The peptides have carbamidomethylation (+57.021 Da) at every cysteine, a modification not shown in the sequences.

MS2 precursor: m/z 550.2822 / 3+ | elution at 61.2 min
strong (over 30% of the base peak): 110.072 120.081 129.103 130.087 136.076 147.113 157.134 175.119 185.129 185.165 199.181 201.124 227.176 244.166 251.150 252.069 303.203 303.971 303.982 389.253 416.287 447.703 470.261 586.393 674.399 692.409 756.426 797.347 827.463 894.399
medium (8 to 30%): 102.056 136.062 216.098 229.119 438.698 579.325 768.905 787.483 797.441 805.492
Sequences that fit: no reliable match

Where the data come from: organism=Mus musculus. The sample: material: brain hemisphere dissociated cells; genotype: wild type (R6/2 littermate); treatment: UV cross-linked (254 nm); extract: oligo(dT) pull-down of RNA-bound peptides; method: Q Exactive HF, C18 nanoLC, DDA. Digestion: trypsin. Ions fragmented via HCD.